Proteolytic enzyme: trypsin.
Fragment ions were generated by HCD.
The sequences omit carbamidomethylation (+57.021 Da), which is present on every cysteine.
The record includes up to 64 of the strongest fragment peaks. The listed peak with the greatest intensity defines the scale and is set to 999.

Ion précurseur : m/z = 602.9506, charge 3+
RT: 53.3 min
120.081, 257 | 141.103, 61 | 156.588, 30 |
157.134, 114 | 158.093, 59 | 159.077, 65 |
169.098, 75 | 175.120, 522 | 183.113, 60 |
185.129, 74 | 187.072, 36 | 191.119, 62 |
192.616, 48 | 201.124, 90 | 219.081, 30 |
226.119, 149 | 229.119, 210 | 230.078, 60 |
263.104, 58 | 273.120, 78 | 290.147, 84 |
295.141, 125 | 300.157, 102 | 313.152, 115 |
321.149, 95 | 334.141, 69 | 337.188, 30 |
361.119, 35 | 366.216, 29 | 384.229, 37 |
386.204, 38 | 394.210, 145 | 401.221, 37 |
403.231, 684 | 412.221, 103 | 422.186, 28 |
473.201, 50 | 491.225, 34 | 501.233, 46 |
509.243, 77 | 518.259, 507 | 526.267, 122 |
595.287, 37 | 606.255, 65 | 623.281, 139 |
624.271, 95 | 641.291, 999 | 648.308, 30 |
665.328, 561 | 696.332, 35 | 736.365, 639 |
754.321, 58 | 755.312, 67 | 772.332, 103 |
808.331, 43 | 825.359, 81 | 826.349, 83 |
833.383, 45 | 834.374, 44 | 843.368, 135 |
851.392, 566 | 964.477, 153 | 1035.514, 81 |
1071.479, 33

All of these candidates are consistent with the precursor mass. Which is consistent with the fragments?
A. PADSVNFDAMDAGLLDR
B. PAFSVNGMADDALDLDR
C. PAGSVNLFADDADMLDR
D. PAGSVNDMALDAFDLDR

Answer: D (PAGSVNDMALDAFDLDR).

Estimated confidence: almost certain, 99%
Fragment annotation: immonium F = 120.081 | a2 = 141.103 | internal-AL-CO = 157.134 | y1-NH3 = 158.093 | internal-DA-CO = 159.077 | b2 = 169.098 | y1 = 175.120 | internal-AL = 185.129 | internal-DA = 187.072 | internal-LD-CO = 201.124 | b3 = 226.119 | internal-LD = 229.119 | internal-ND = 230.078 | internal-FD = 263.104 | y2-NH3 = 273.120 | y2 = 290.147 | b4-H2O = 295.141 | internal-ALD = 300.157 | b4 = 313.152 | internal-DAF = 334.141 | internal-NDM = 361.119 | y3-NH3 = 386.204 | b5-H2O = 394.210 | y3 = 403.231 | b5 = 412.221 | y4-NH3 = 501.233 | y4 = 518.259 | b6 = 526.267 | b7-H2O = 623.281 | b7 = 641.291 | y5 = 665.328 | y6 = 736.365 | b8-H2O = 754.321 | b8-NH3 = 755.312 | b8 = 772.332 | b9-H2O = 825.359 | b9-NH3 = 826.349 | y7-H2O = 833.383 | y7-NH3 = 834.374 | b9 = 843.368 | y7 = 851.392 | y8 = 964.477 | y9 = 1035.514 | b11 = 1071.479